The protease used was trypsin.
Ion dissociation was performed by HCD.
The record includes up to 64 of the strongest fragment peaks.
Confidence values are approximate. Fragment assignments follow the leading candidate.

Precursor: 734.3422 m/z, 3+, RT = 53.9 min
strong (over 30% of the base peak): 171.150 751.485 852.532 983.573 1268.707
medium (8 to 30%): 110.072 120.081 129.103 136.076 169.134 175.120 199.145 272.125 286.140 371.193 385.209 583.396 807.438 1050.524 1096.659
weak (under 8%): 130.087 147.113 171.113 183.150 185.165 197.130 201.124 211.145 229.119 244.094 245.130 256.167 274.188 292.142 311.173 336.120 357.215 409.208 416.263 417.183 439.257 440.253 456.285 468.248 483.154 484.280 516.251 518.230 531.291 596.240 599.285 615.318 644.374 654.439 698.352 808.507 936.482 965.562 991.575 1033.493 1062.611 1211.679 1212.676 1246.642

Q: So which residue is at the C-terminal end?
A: Arginine, symbol R.

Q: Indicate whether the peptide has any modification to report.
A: Yes, the peptide bears oxidation on M4.

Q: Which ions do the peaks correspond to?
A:
| m/z | ion |
|---|---|
| 175.120 | y1+ +R |
| 274.188 | y2+ +V |
| 416.263 | y4+ +AA |
| 531.291 | y5+ +D |
| 644.374 | y6+ +I |
| 807.438 | y7+ +Y |
| 936.482 | y8+ +E |
| 1050.524 | y9+ +N |
| 1246.642 | y11+ +PV |
| 336.120 | b3+ +DGY |
| 483.154 | b4+ +M(ox) |
| 596.240 | b5+ +I |
| 1033.493 | y9-NH3+ |
| 615.318 | y11-NH3++ |
| 136.076 | imm. Y |

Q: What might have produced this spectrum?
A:
1) DGYM(ox)ISSGQPVNEYIDAAVR | 0.99
Looks chimeric with: VVGDLMTPAPLVVR [z=2] - b2+ 199.145, b3+ 256.167, b4+ 371.193, b5+ 484.280, y5+ 583.396, y7+ 751.485, y8+ 852.532, y9+ 983.573, y10+ 1096.659, y11+ 1211.679, y12+ 1268.707